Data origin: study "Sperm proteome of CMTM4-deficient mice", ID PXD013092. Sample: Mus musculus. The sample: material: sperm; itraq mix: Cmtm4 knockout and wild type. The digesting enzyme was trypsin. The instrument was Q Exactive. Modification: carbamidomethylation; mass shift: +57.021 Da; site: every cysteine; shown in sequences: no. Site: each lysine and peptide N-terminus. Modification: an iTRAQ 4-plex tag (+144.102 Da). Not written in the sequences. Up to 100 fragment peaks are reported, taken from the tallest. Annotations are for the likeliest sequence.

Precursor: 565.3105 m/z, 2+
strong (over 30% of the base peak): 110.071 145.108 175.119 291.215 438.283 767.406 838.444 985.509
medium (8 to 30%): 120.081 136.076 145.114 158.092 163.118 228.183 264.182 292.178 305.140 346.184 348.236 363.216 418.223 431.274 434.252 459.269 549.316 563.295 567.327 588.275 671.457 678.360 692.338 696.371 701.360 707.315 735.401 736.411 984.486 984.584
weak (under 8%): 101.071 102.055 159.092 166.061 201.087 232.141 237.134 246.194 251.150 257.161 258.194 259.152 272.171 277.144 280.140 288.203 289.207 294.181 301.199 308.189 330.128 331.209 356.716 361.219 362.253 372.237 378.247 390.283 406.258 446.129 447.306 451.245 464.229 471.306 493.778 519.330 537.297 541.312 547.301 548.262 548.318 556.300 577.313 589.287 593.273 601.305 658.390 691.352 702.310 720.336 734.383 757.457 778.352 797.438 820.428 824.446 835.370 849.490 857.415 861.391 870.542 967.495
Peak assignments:
- y1, 291.215
- y2, 438.283
- y3, 567.327
- y4, 696.371
- y5, 767.406
- y6, 838.444
- b1, 292.178
- b2, 363.216
- b3, 434.252
- b4, 563.295
- b5, 692.338
- y3-H2O, 549.316
- y4-H2O, 678.360
- y6-H2O, 820.428
- a1, 264.182
- a3, 406.258
- p-H2O^2, 556.300
- int. AEE, 330.128
- immonium E, 102.055
- immonium F, 120.081
- intact tag, 145.108
Sequence: FAAEEFK
How sure: 99%
Modifications: only the fixed ones
Chemical formula: C48[13C]6H80N10[15N]2O14
Theoretical neutral mass: 1128.6059 Da
Share of listed intensity explained: 43%
Bonds covered: 6 of 6
Protein: Ubiquitin-fold modifier 1 (Ufm1, P61961)
Precursor neutral mass: 1128.606 Da
Order not fixed by the main ion series: none